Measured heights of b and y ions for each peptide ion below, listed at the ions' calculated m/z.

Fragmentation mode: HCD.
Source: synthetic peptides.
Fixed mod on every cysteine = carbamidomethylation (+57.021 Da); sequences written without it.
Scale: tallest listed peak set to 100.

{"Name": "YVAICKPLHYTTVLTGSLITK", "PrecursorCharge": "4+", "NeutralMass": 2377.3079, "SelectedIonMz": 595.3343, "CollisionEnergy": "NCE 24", "m_z": [147.113, 248.160, 263.139, 309.695, 334.176, 360.219, 361.245, 416.761, 447.260, 473.265, 474.329, 483.252, 541.794, 561.361, 587.652, 618.382, 623.326, 673.850, 706.066, 719.430, 724.374, 735.386, 773.908, 830.450, 832.514, 880.974, 945.523, 1009.543, 1082.582], "int": [5, 8, 24, 3, 11, 29, 7, 14, 4, 3, 5, 2, 2, 13, 7, 69, 2, 5, 11, 100, 39, 2, 81, 38, 19, 2, 5, 2, 3], "ion": ["y1", "y2", "b2", "y6²⁺", "b3", "y7²⁺", "y3", "y8²⁺", "b4", "b8²⁺", "y4", "b12³⁺", "b9²⁺", "y5", "b15³⁺", "y6", "b10²⁺", "b11²⁺", "y19³⁺", "y7", "b12²⁺", "b6", "b13²⁺", "b14²⁺", "y8", "b15²⁺", "b8", "b18²⁺", "b9"]}

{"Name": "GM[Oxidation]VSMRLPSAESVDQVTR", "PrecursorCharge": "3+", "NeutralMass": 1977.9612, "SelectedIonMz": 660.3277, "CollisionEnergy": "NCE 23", "m_z": [175.119, 205.064, 276.167, 304.133, 339.657, 359.198, 375.235, 391.165, 396.199, 402.714, 444.725, 467.235, 488.241, 503.294, 523.760, 588.281, 594.796, 618.321, 631.797, 651.338, 678.306, 681.331, 717.389, 729.389, 738.845, 791.390, 794.909, 802.874, 804.421, 838.425, 852.408, 887.959, 888.443, 902.932, 933.464, 975.475, 1004.501, 1046.512, 1091.533, 1175.555, 1188.585], "int": [4, 43, 10, 21, 2, 2, 6, 3, 5, 4, 6, 4, 7, 11, 9, 29, 17, 52, 16, 8, 2, 10, 16, 12, 2, 14, 19, 5, 36, 95, 4, 100, 83, 2, 14, 5, 5, 7, 3, 5, 2], "ion": ["y1", "b2", "y2", "b3", "b6²⁺", "y6²⁺", "y3", "b4", "b7²⁺", "y7²⁺", "b8²⁺", "y8²⁺", "b9²⁺", "y4", "b10²⁺", "b11²⁺", "y11²⁺", "y5", "b12²⁺", "y12²⁺", "b6", "b13²⁺", "y6", "y13²⁺", "b14²⁺", "b7", "y14²⁺", "b15²⁺", "y7", "y15²⁺", "b16²⁺", "y16²⁺", "b8", "b17²⁺", "y8", "b9", "y9", "b10", "y10", "b11", "y11"]}

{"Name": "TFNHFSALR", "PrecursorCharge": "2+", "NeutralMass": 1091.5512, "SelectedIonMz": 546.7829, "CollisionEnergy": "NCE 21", "m_z": [175.119, 249.123, 288.203, 359.240, 363.166, 365.703, 422.725, 446.272, 496.259, 500.225, 593.341, 647.294, 730.399, 734.326, 805.363, 844.442, 918.447], "int": [14, 24, 3, 4, 8, 20, 100, 26, 19, 20, 47, 14, 27, 3, 3, 34, 7], "ion": ["y1", "b2", "y2", "y3", "b3", "y6²⁺", "y7²⁺", "y4", "y8²⁺", "b4", "y5", "b5", "y6", "b6", "b7", "y7", "b8"]}

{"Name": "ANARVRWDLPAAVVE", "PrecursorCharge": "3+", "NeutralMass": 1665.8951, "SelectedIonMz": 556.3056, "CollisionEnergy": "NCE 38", "m_z": [148.060, 247.129, 334.701, 413.226, 485.254, 541.796, 590.323, 625.841, 661.360, 710.894, 760.428, 969.501, 1321.712], "int": [37, 17, 1, 1, 45, 11, 4, 37, 100, 30, 2, 2, 1], "ion": ["y1", "y2", "b6²⁺", "b4", "b8²⁺", "b9²⁺", "b10²⁺", "b11²⁺", "b12²⁺", "b13²⁺", "b14²⁺", "b8", "b12"]}

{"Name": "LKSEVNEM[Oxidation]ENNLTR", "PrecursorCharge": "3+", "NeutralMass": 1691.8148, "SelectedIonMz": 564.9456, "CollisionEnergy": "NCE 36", "m_z": [175.119, 242.186, 276.167, 329.218, 389.251, 400.711, 458.261, 503.294, 557.329, 617.337, 671.372, 746.379, 800.415, 893.415, 947.450, 1022.457, 1076.493, 1136.500], "int": [43, 27, 54, 6, 41, 4, 9, 66, 13, 87, 14, 100, 16, 14, 2, 3, 1, 4], "ion": ["y1", "b2", "y2", "b3", "y3", "b7²⁺", "b4", "y4", "b5", "y5", "b6", "y6", "b7", "y7", "b8", "y8", "b9", "y9"]}

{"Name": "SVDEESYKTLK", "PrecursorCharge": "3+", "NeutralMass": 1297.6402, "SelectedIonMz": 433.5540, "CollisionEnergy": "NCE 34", "m_z": [147.113, 187.108, 260.197, 361.245, 370.221, 434.742, 489.340, 499.264, 556.777, 652.403, 739.435, 868.477, 1112.547], "int": [74, 53, 26, 58, 11, 11, 42, 11, 42, 37, 100, 68, 5], "ion": ["y1", "b2", "y2", "y3", "y6²⁺", "y7²⁺", "y4", "y8²⁺", "y9²⁺", "y5", "y6", "y7", "y9"]}

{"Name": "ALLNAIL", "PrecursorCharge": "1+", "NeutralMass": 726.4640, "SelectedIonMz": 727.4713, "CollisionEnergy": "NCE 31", "m_z": [185.128, 245.186, 298.213, 412.255, 483.293, 596.377], "int": [37, 9, 25, 31, 100, 15], "ion": ["b2", "y2", "b3", "b4", "b5", "b6"]}

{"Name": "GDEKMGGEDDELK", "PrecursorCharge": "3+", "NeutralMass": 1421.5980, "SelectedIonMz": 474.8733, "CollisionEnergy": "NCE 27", "m_z": [147.113, 173.056, 260.197, 302.098, 309.631, 310.150, 338.142, 389.239, 403.182, 430.193, 497.213, 504.266, 561.261, 618.255, 619.293, 625.782, 675.277, 683.296, 748.336, 804.319, 805.357, 862.379, 993.419, 1034.373], "int": [23, 55, 36, 4, 1, 9, 1, 14, 3, 4, 6, 33, 68, 16, 99, 100, 16, 12, 16, 4, 16, 55, 45, 1], "ion": ["y1", "b2", "y2", "b3", "b6²⁺", "y5²⁺", "b7²⁺", "y3", "y7²⁺", "b4", "y9²⁺", "y4", "y10²⁺", "b6", "y5", "y11²⁺", "b7", "y12²⁺", "y6", "b8", "y7", "y8", "y9", "b10"]}

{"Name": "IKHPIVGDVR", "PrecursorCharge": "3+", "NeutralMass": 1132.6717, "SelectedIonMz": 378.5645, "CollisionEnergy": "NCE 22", "m_z": [175.119, 190.126, 223.622, 238.653, 242.186, 273.156, 274.187, 295.195, 344.729, 378.224, 379.245, 389.214, 430.753, 446.236, 446.754, 476.298, 510.801, 545.304, 589.382, 658.388, 755.441], "int": [3, 1, 1, 1, 8, 6, 100, 30, 18, 36, 43, 5, 36, 51, 21, 12, 28, 89, 15, 6, 21], "ion": ["y1", "b3²⁺", "y4²⁺", "b4²⁺", "b2", "y5²⁺", "y2", "b5²⁺", "b6²⁺", "y7²⁺", "b3", "y3", "b8²⁺", "y4", "y8²⁺", "b4", "y9²⁺", "y5", "b5", "y6", "y7"]}

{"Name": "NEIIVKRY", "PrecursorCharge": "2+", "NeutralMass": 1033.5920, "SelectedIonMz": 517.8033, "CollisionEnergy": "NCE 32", "m_z": [244.093, 338.182, 339.719, 357.177, 396.261, 427.266, 460.782, 466.277, 470.261, 565.346, 678.430, 791.514, 920.556], "int": [70, 6, 7, 31, 19, 1, 6, 21, 3, 51, 100, 65, 4], "ion": ["b2", "y2", "y5²⁺", "b3", "y6²⁺", "b7²⁺", "y7²⁺", "y3", "b4", "y4", "y5", "y6", "y7"]}

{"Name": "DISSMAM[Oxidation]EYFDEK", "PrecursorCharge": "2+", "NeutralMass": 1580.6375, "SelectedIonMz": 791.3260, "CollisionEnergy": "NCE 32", "m_z": [147.113, 229.118, 276.155, 316.150, 391.182, 403.182, 489.200, 524.718, 538.251, 701.314, 752.295, 830.357, 977.392, 1048.429, 1179.470, 1266.502, 1353.534], "int": [19, 100, 34, 22, 39, 11, 4, 3, 56, 45, 4, 46, 49, 89, 30, 26, 40], "ion": ["y1", "b2", "y2", "b3", "y3", "b4", "y7²⁺", "y8²⁺", "y4", "y5", "b7", "y6", "y7", "y8", "y9", "y10", "y11"]}

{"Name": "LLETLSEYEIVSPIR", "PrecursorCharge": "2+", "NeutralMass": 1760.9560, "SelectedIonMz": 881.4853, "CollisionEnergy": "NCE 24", "m_z": [175.119, 227.175, 356.218, 385.256, 457.266, 472.288, 570.350, 571.356, 657.382, 684.440, 703.880, 768.401, 786.424, 813.483, 949.488, 976.546, 1078.530, 1105.589, 1191.614, 1192.621, 1290.683, 1305.705, 1377.715, 1406.753, 1535.795], "int": [6, 46, 20, 38, 33, 100, 18, 40, 5, 25, 1, 8, 5, 26, 4, 37, 7, 23, 5, 86, 4, 17, 1, 17, 12], "ion": ["y1", "b2", "b3", "y3", "b4", "y4", "b5", "y5", "b6", "y6", "y12²⁺", "y13²⁺", "b7", "y7", "b8", "y8", "b9", "y9", "b10", "y10", "b11", "y11", "b12", "y12", "y13"]}

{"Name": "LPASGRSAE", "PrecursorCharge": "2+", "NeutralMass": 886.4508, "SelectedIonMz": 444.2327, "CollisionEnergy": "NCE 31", "m_z": [148.060, 211.144, 282.181, 387.691, 519.252, 606.284, 677.321, 774.374], "int": [2, 8, 1, 81, 7, 65, 100, 36], "ion": ["y1", "b2", "b3", "y8²⁺", "y5", "y6", "y7", "y8"]}

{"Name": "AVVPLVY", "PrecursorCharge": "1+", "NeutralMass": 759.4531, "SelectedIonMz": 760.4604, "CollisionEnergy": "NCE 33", "m_z": [171.113, 182.081, 270.181, 281.150, 367.234, 394.234, 480.318, 491.286, 579.386, 590.355], "int": [30, 7, 21, 60, 19, 5, 31, 100, 6, 8], "ion": ["b2", "y1", "b3", "y2", "b4", "y3", "b5", "y4", "b6", "y5"]}